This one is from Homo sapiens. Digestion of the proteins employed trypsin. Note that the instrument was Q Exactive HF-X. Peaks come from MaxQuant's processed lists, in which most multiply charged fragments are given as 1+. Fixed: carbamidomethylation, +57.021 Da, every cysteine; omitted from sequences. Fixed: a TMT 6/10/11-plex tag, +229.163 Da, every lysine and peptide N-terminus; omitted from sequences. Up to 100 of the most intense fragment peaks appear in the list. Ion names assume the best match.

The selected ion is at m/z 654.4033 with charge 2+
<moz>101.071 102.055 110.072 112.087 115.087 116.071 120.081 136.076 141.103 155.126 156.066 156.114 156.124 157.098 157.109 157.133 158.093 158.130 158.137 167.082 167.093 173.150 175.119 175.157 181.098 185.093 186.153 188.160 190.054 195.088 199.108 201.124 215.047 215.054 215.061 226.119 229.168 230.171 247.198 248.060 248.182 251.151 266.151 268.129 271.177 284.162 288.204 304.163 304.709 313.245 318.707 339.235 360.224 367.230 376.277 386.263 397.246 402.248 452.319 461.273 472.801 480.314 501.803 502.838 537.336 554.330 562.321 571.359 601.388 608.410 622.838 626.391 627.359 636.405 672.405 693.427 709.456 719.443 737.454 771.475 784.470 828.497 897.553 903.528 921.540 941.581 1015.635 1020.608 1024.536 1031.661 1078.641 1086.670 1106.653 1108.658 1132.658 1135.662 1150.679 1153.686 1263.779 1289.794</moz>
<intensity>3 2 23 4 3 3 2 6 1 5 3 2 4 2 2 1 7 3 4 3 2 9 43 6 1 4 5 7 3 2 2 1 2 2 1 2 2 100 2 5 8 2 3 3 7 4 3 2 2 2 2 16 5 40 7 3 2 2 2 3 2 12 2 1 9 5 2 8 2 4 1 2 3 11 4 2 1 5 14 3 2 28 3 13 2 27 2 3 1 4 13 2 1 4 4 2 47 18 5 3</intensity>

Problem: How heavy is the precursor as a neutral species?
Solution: 1306.792 Da = 2 × (m/z − 1.00728).

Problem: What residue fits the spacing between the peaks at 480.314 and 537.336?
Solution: The residue matching the gap of 57.022 is glycine (G), residue mass 57.021.

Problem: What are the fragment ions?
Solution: whole tag = 230.171, y1 = 175.119, b1 = 367.230, y8 = 828.497, y9 = 941.581, Imm-H = 110.072, a1 = 339.235, b5 = 737.454, b7-H2O = 903.528, b2 = 480.314, b4 = 636.405, b3 = 537.336, y5 = 571.359, y2-NH3 = 271.177, y1-NH3 = 158.093, b5-H2O = 719.443, y5-NH3 = 554.330, b5-H2O²⁺ = 360.224, y6 = 672.405, internal PSV = 284.162, Imm-R-NH3 = 112.087, internal PS = 185.093, a4 = 608.410, internal PSV-H2O = 266.151, internal PS-H2O = 167.082, y7 = 771.475, b8 = 1020.608, b7²⁺ = 461.273, y2 = 288.204, b7 = 921.540, internal GV = 157.098, internal TP = 199.108, a2 = 452.319, y1-H2O = 157.109, b8-H2O²⁺ = 501.803, internal PSVI = 397.246, a5 = 709.456, internal TP-H2O = 181.098, internal VT = 201.124

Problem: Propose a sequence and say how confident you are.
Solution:
* HLGVTPSVIR, 0.99

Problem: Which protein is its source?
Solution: Tripeptidyl-peptidase 1 (TPP1, O14773), residues 197 to 206.

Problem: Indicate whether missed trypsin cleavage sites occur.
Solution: None.

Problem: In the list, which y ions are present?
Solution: y1, y2, y5, y6, y7, y8 and y9.